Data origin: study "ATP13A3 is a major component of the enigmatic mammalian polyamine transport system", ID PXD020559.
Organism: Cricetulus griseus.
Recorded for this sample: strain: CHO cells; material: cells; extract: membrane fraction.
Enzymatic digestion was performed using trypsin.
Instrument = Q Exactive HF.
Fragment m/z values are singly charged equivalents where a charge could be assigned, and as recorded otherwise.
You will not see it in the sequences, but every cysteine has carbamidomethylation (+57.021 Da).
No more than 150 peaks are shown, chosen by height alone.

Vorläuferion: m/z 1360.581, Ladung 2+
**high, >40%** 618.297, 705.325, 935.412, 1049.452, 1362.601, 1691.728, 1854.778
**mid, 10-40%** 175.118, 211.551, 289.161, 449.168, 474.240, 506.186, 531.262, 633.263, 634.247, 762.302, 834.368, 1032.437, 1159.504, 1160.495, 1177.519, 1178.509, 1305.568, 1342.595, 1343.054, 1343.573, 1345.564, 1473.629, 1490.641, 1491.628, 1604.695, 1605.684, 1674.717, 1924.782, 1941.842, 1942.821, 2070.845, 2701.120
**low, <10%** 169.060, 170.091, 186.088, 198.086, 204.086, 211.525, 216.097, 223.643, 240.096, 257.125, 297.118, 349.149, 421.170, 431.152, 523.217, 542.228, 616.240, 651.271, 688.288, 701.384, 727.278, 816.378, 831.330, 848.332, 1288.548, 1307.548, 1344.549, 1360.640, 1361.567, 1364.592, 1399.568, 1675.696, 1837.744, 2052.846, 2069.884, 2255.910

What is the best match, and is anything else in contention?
{"QSSYGQQSYSNQGQQNTESSGGQGGR": "99%"}

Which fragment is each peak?
1362.60 y14; 705.33 y8; 1691.73 y17; 1049.45 y11; 618.30 y7; 935.41 y10; 1854.78 y18; 1177.52 y12; 1941.84 y19; 531.26 y6; 1604.70 y16; 1305.57 y13; 834.37 y9; 1473.63 y15-NH3; 1924.78 y19-NH3; 289.16 y3; 1490.64 y15; 474.24 y5; 1032.44 y11-NH3; 1605.68 y16 M+1; 1160.50 y12-NH3; 506.19 b5-NH3; 449.17 b4-NH3; 634.25 b6-NH3; 762.30 b7-NH3; 633.26 b6-H2O; 1345.56 y14-NH3; 1674.72 y17-NH3; 1159.50 y12-H2O; 175.12 y1; 651.27 b6; 2052.85 y20-NH3; 2069.88 y20; 523.22 b5; 349.15 int. YGQ; 198.09 b2-H2O; 216.10 b2; 1837.74 y18-NH3; 186.09 int. GQ; 1288.55 y13-NH3; 257.13 int. QQ